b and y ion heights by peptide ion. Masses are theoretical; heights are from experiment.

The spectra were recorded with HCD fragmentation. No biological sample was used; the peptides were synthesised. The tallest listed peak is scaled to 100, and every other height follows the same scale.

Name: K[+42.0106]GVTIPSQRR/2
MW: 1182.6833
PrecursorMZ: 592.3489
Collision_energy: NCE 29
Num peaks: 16
175.1190 53 y1
228.1343 54 b2
322.1854 25 y5(2+)
327.2027 72 b3
331.2201 3 y2
378.7274 20 y6(2+)
428.2504 35 b4
429.2512 16 y7(2+)
478.7854 7 y8(2+)
507.2962 11 y9(2+)
541.3344 27 b5
643.3634 100 y5
756.4475 14 y6
857.4952 33 y7
1009.5789 40 b9
1013.5851 7 y9

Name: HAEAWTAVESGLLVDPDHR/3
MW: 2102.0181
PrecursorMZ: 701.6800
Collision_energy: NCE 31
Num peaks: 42
175.1190 12 y1
209.1033 9 b2
262.6324 10 y4(2+)
298.1348 2 b5(2+)
312.1779 74 y2
320.1459 6 y5(2+)
338.1459 5 b3
348.6586 3 b6(2+)
369.6801 4 y6(2+)
384.1772 10 b7(2+)
409.1830 8 b4
426.2221 7 y7(2+)
427.2048 2 y3
433.7114 15 b8(2+)
482.7642 2 y8(2+)
498.2327 7 b9(2+)
511.2749 2 y9(2+)
524.2576 100 y4
541.7487 4 b10(2+)
554.7909 2 y10(2+)
570.2595 3 b11(2+)
595.2623 11 b5
619.3122 1 y11(2+)
626.8015 2 b12(2+)
639.2845 30 y5
696.3100 16 b6
738.3529 39 y6
767.3471 50 b7
838.9175 3 b16(2+)
851.4370 40 y7
866.4155 26 b8
964.5211 7 y8
983.4869 2 y18(2+)
995.4581 10 b9
1021.5425 19 y9
1082.4901 4 b10
1108.5746 18 y10
1139.5116 23 b11
1237.6172 10 y11
1252.5957 10 b12
1336.6855 2 y12
1365.6797 2 b13

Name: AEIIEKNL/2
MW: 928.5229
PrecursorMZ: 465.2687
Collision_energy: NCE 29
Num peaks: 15
132.1019 16 y1
201.0870 100 b2
246.1448 7 y2
308.6869 4 y5(2+)
314.1711 28 b3
365.2289 15 y6(2+)
374.2398 27 y3
399.7214 2 b7(2+)
427.2551 4 b4
503.2824 50 y4
556.2977 3 b5
616.3665 56 y5
729.4505 43 y6
798.4356 8 b7
858.4931 2 y7

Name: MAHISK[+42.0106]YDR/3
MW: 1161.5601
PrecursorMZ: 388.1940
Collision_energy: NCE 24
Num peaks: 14
175.1190 25 y1
227.1082 7 y3(2+)
290.1459 33 y2
312.1610 8 y4(2+)
340.1438 30 b3
355.6770 9 y5(2+)
437.2180 1 b7(2+)
453.2092 100 y3
480.7485 29 y7(2+)
516.2671 86 y8(2+)
540.2599 10 b5
623.3148 19 y4
710.3468 47 y5
823.4308 45 y6

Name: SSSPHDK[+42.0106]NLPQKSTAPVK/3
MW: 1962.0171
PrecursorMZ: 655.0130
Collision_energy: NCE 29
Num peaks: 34
147.1128 84 y1
175.0713 20 b2
246.1812 10 y2
262.1034 4 b3
343.2340 49 y3
365.7265 6 y7(2+)
414.2711 14 y4
448.1989 26 b8(2+)
478.2822 100 y9(2+)
496.2150 14 b5
504.7409 12 b9(2+)
515.3188 12 y5
534.8242 6 y10(2+)
553.2673 4 b10(2+)
591.8457 4 y11(2+)
602.3508 51 y6
611.2420 12 b6
676.8984 22 y12(2+)
724.8600 4 b13(2+)
730.4457 47 y7
734.4119 31 y13(2+)
775.3839 10 b14(2+)
781.3475 12 b7
802.9414 49 y14(2+)
810.9025 43 b15(2+)
851.4678 92 y15(2+)
858.5043 16 y8
894.9838 29 y16(2+)
895.3904 51 b8
908.9630 16 b17(2+)
938.4998 6 y17(2+)
955.5571 90 y9
1008.4745 98 b9
1233.5858 14 b11

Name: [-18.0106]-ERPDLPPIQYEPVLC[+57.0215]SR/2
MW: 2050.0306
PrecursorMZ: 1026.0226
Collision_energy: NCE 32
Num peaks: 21
175.1190 8 y1
262.1510 2 y2
268.1404 22 b2
480.2201 100 b4
576.2793 2 y9(2+)
593.3042 35 b5
690.3569 2 b6
729.8741 22 y12(2+)
731.3868 22 y6
860.4294 4 y7
900.4938 3 b8
1023.4928 3 y8
1028.5524 3 b9
1151.5514 2 y9
1191.6157 3 b10
1320.6583 11 b11
1361.6882 7 y11
1458.7410 35 y12
1516.7794 3 b13
1571.8251 26 y13
1783.9048 4 y15

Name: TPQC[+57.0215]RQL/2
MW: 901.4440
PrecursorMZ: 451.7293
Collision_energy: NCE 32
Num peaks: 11
132.1019 3 y1
199.1077 8 b2
322.1527 3 b5(2+)
352.6790 3 y5(2+)
386.1819 1 b6(2+)
401.2054 100 y6(2+)
416.2616 7 y3
576.2922 52 y4
643.2980 1 b5
704.3508 81 y5
801.4036 26 y6

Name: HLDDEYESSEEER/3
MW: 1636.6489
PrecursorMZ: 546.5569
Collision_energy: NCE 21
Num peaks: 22
175.1190 5 y1
251.1503 3 b2
281.6270 2 y4(2+)
304.1616 11 y2
305.6270 2 b5(2+)
325.1430 10 y5(2+)
366.1772 6 b3
368.6590 30 y6(2+)
387.1587 9 b6(2+)
433.2041 22 y3
451.6800 22 b7(2+)
481.2041 6 b4
495.1960 12 b8(2+)
514.7120 5 y8(2+)
562.2467 31 y4
610.2467 100 b5
649.2787 41 y5
736.3108 99 y6
773.3101 72 b6
865.3534 27 y7
902.3527 37 b7
989.3847 6 b8

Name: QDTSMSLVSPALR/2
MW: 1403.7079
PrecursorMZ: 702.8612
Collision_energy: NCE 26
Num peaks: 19
175.1190 10 y1
244.0928 26 b2
288.2030 2 y2
345.1405 14 b3
432.1725 7 b4
456.2929 39 y4
543.3250 100 y5
563.2130 7 b5
642.3933 80 y6
650.2450 4 b6
755.4774 46 y7
763.3291 5 b7
842.5094 98 y8
862.3975 5 b8
949.4295 2 b9
973.5499 30 y9
1060.5819 34 y10
1161.6296 31 y11
1276.6566 6 y12

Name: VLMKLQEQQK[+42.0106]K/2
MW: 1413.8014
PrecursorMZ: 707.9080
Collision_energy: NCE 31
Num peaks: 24
147.1128 13 y1
213.1598 66 b2
317.2183 33 y2
344.2002 7 b3
445.2769 11 y3
472.2952 8 b4
536.3115 50 y8(2+)
549.8024 2 b9(2+)
573.3355 17 y4
585.3793 23 b5
601.8317 69 y9(2+)
634.8552 3 b10(2+)
658.3738 26 y10(2+)
702.3781 35 y5
713.4379 12 b6
830.4366 63 y6
842.4804 11 b7
943.5208 100 y7
970.5390 6 b8
1071.6157 48 y8
1098.5975 11 b9
1202.6561 48 y9
1268.7031 3 b10
1315.7402 3 y10

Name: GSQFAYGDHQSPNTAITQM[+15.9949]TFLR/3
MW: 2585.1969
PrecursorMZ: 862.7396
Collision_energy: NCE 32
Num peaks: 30
145.0608 9 b2
175.1190 28 y1
273.1194 30 b3
288.2030 10 y2
406.2102 4 y6(2+)
420.1878 13 b4
435.2714 15 y3
456.7340 12 y7(2+)
491.2249 12 b5
536.3191 22 y4
654.2882 6 b6
683.3545 26 y5
704.8663 5 y12(2+)
745.8184 5 b14(2+)
811.4131 31 y6
812.4116 14 y14(2+)
912.4608 100 y7
1025.5448 60 y8
1048.4969 16 y18(2+)
1084.0155 11 y19(2+)
1091.4541 8 b10
1096.5819 21 y9
1157.5497 13 y20(2+)
1178.4861 26 b11
1197.6296 14 y10
1311.6726 7 y11
1389.5818 5 b13
1408.7253 19 y12
1495.7573 10 y13
1561.6666 4 b15

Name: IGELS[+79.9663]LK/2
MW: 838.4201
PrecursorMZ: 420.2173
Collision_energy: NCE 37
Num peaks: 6
147.1128 100 y1
171.1128 69 b2
260.1969 64 y2
300.1554 25 b3
427.1952 8 y3
726.3433 21 y6